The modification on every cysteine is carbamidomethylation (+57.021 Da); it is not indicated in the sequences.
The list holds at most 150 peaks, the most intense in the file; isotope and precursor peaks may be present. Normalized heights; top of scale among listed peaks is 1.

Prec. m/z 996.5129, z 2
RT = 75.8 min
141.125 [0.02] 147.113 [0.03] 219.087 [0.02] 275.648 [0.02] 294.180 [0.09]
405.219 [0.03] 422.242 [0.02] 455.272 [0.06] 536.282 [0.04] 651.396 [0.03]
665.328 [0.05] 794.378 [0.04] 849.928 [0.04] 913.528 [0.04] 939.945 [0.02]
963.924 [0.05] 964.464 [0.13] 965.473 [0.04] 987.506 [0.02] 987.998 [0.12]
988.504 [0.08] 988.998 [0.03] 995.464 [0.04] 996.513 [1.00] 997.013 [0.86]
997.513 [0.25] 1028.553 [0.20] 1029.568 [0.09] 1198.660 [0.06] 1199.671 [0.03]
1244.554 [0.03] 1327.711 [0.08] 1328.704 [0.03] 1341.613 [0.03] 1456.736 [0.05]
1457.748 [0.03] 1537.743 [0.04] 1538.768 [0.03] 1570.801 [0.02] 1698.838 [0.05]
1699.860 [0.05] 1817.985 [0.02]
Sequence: LAGGRPVYVDGLEENQFK
Match confidence: 99%
Mods: none
Calculated monoisotopic mass: 1991.0112 Da
Precursor error: +0.0 ppm
Protein match: Aminotransferase (BATR1942_09045, A0ABM5LXR9)
Residues: 133-150
Taxon: Bacillus atrophaeus
Assignments: y1 +K 147.113, y2 +F 294.180, y3 +Q 422.242, y4 +N 536.282, y5 +E 665.328, y6 +E 794.378, y8 +GL 964.464, y11 +YVD 1341.613, y13 +PV 1537.743, b5 455.272, b7 +PV 651.396, b9 +YV 913.528, b10 +D 1028.553, b12 +GL 1198.660, b13 +E 1327.711, b14 +E 1456.736, b15 +N 1570.801, b16 +Q 1698.838, b16^2 849.928, y3-17 405.219, parent-18^2 987.506, parent-17^2 987.998, parent^2 996.513, y8 isotope 965.473, parent-17^2 isotope 988.504, parent-17^2 2nd isotope 988.998, parent^2 isotope 997.013, parent^2 2nd isotope 997.513, b12 isotope 1199.671, b13 isotope 1328.704, b14 isotope 1457.748

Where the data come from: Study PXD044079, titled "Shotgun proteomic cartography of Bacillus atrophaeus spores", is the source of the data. Source species: Bacillus atrophaeus ATCC 9372. Conditions of this sample: strain: ATCC 9372; material: spores; extract: SDS-PAGE single band, trypsin digest. Protein digestion was performed with trypsin. The data come from Q Exactive HF.